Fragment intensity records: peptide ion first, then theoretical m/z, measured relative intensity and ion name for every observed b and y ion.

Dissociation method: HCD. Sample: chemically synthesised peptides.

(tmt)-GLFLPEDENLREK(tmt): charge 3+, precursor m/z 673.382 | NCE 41
| 253.163 | 1 | y2(2+);
| 287.192 | 27 | b1;
| 376.276 | 22 | y1;
| 387.755 | 3 | y4(2+);
| 400.276 | 50 | b2;
| 444.777 | 18 | y5(2+);
| 505.318 | 27 | y2;
| 509.298 | 54 | y6(2+);
| 547.344 | 100 | b3;
| 566.812 | 14 | y7(2+);
| 660.428 | 78 | b4;
| 661.419 | 10 | y3;
| 679.859 | 40 | y9(2+);
| 736.401 | 13 | y10(2+);
| 774.503 | 3 | y4;
| 809.936 | 8 | y11(2+);
| 886.524 | 8 | b6;
| 888.546 | 6 | y5;
| 1001.551 | 14 | b7;
| 1017.589 | 9 | y6;
| 1130.593 | 3 | b8;
| 1132.616 | 7 | y7;
| 1244.636 | 5 | b9;
| 1261.659 | 6 | y8;
| 1357.720 | 3 | b10;
| 1358.711 | 59 | y9;
| 1471.795 | 8 | y10

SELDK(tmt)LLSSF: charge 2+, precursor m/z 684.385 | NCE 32
| 166.086 | 49 | y1;
| 217.082 | 50 | b2;
| 253.118 | 44 | y2;
| 330.166 | 10 | b3;
| 340.150 | 22 | y3;
| 401.729 | 26 | b5(2+);
| 453.234 | 7 | y4;
| 458.271 | 34 | b6(2+);
| 514.813 | 11 | b7(2+);
| 802.451 | 79 | b5;
| 915.535 | 100 | b6;
| 923.576 | 13 | y6;
| 1028.619 | 89 | b7;
| 1038.603 | 25 | y7;
| 1115.651 | 25 | b8;
| 1151.687 | 17 | y8

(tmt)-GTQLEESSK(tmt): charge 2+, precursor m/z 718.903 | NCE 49
| 287.192 | 47 | b1;
| 376.276 | 29 | y1;
| 388.239 | 63 | b2;
| 463.308 | 23 | y2;
| 516.298 | 100 | b3;
| 550.340 | 26 | y3;
| 629.382 | 32 | b4;
| 679.382 | 15 | y4;
| 758.425 | 31 | b5;
| 808.425 | 10 | y5;
| 887.467 | 12 | b6;
| 974.499 | 5 | b7

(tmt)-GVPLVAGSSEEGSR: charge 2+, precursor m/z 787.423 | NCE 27
| 175.119 | 4 | y1;
| 287.192 | 19 | b1;
| 319.172 | 19 | y3;
| 386.260 | 100 | b2;
| 448.215 | 10 | y4;
| 483.313 | 2 | b3;
| 596.397 | 9 | b4;
| 695.465 | 15 | b5;
| 808.343 | 10 | y8;
| 823.524 | 3 | b7;
| 879.380 | 13 | y9;
| 978.449 | 7 | y10;
| 1091.533 | 3 | y11;
| 1126.631 | 3 | b10;
| 1188.585 | 63 | y12;
| 1255.673 | 6 | b11;
| 1287.654 | 3 | y13

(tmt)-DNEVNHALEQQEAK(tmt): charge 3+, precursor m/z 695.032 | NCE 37
| 345.197 | 6 | b1;
| 376.276 | 28 | y1;
| 447.313 | 39 | y2;
| 459.240 | 5 | b2;
| 469.730 | 98 | b6(2+);
| 505.249 | 64 | b7(2+);
| 561.791 | 15 | b8(2+);
| 576.355 | 30 | y3;
| 588.283 | 32 | b3;
| 626.312 | 15 | b9(2+);
| 641.851 | 2 | y9(2+);
| 687.351 | 30 | b4;
| 690.341 | 6 | b10(2+);
| 704.414 | 24 | y4;
| 754.371 | 2 | b11(2+);
| 801.394 | 100 | b5;
| 818.892 | 1 | b12(2+);
| 832.473 | 15 | y5;
| 938.453 | 7 | b6;
| 961.515 | 17 | y6;
| 1009.490 | 4 | b7;
| 1074.599 | 14 | y7;
| 1122.574 | 1 | b8;
| 1145.636 | 5 | y8;
| 1251.617 | 1 | b9

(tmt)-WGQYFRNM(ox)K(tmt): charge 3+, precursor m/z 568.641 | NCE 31
| 376.276 | 67 | y1;
| 416.250 | 33 | b1;
| 523.311 | 50 | y2;
| 534.285 | 50 | b6(2+);
| 591.306 | 17 | b7(2+);
| 601.330 | 83 | b3;
| 637.354 | 33 | y3;
| 644.837 | 50 | y8(2+);
| 764.393 | 100 | b4;
| 911.461 | 33 | b5

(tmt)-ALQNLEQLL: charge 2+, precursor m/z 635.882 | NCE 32
| 132.102 | 11 | y1;
| 245.186 | 32 | y2;
| 301.207 | 6 | b1;
| 373.245 | 5 | y3;
| 414.291 | 22 | b2;
| 542.350 | 35 | b3;
| 656.393 | 100 | b4;
| 769.477 | 48 | b5;
| 898.520 | 56 | b6;
| 1026.578 | 41 | b7;
| 1139.662 | 1 | b8